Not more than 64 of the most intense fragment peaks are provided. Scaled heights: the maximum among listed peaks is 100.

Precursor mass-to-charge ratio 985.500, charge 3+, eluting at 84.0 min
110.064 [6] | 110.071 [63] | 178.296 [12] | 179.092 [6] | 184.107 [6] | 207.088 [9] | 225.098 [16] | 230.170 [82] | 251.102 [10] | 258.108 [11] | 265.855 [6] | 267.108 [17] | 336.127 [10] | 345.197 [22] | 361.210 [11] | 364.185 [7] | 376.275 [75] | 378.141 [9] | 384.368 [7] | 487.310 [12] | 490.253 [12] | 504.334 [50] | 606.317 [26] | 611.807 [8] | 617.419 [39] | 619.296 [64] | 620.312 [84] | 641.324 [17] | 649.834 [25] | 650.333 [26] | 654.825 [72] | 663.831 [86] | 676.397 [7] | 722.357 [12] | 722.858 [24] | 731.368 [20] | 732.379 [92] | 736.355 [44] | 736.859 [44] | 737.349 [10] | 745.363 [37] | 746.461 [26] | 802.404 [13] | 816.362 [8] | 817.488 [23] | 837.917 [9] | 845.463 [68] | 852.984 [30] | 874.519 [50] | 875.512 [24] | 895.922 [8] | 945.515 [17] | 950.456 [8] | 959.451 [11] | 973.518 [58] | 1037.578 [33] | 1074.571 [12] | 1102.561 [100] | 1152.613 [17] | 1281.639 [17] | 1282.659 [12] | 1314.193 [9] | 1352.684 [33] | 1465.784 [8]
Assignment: (+229.16)-MEEILQEHSYIAEDYGAELQK(+229.16) [0.99]
Calculated monoisotopic mass: 2953.4785 Da; Matched intensity: 80%; Cleavages seen: 20 of 20; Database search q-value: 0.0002; Source protein: Actin-related protein 5 (Actr5, Q80US4); Position in protein: 242-262; Organism: Mus musculus; Measured neutral mass: 2953.478 Da
Assignments:
imm(H) 110.071
internal HS-H2O 207.088
internal HS 225.098
intact tag 230.170
internal SY 251.102
internal QE 258.108
internal EH 267.108
b1 361.210
internal SYI 364.185
y1 376.275
y2-NH3 487.310
b2 490.253
y2 504.334
b8-NH3(2+) 611.807
y3 617.419
b3 619.296
b8(2+) 620.312
y9(2+) 641.324
b9-H2O(2+) 654.825
b9(2+) 663.831
b4 732.379
b10-H2O(2+) 736.355
b10-NH3(2+) 736.859
b10(2+) 745.363
y4 746.461
y5 817.488
b5 845.463
y6 874.519
b14-H2O(2+) 950.456
b14(2+) 959.451
b6 973.518
y7 1037.578
a7 1074.571
b7 1102.561
y8 1152.613
y9 1281.639
y10 1352.684
y11 1465.784

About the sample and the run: Species in the dataset: Homo sapiens and Mus musculus. Sample conditions: method: TMT isobaric labelling, high pH reversed-phase fractionation, nanoLC-MS/MS DDA; fraction: fraction 10. Digest: trypsin. The peptide ions were fragmented by HCD.